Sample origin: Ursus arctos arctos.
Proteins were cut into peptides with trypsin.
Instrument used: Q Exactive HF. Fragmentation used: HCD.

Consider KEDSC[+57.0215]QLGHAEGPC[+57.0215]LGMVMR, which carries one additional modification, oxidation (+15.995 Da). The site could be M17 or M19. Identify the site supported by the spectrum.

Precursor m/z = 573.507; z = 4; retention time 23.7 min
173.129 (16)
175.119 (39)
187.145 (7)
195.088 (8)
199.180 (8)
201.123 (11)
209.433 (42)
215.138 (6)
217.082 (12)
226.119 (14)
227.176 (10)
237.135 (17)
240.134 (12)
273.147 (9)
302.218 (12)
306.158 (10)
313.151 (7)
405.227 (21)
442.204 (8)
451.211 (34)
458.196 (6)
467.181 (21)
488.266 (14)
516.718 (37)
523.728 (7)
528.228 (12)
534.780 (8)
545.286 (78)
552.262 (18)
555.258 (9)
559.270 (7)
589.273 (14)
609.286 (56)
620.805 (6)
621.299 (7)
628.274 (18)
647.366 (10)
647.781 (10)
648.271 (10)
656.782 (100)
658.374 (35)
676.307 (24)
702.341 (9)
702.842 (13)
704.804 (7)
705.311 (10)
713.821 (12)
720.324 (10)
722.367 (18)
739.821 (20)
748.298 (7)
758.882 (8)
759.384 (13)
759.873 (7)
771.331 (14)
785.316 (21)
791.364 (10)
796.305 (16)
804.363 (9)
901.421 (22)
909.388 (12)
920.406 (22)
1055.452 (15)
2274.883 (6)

Localization to M17 is in line with y2 at 306.158 and y3 at 405.227; localization to M19 is not. Site = M17; peptide = KEDSC[+57.0215]QLGHAEGPC[+57.0215]LGM[+15.9949]VMR.

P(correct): 99%
Peak assignments: 656.782 -> b12++ | 545.286 -> y5-CH4SO | 609.286 -> y5 | 175.119 -> y1 | 658.374 -> y6-CH4SO | 405.227 -> y3 | 785.316 -> b14++ | 722.367 -> y6 | 552.262 -> y4 | 628.274 -> b11++ | 1055.452 -> b9 | 488.266 -> y4-CH4SO | 528.228 -> b9++ | 240.134 -> b2-H2O | 648.271 -> b12-NH3++ | 306.158 -> y2 | 705.311 -> b13++ | 647.781 -> b12-H2O++ | 748.298 -> b6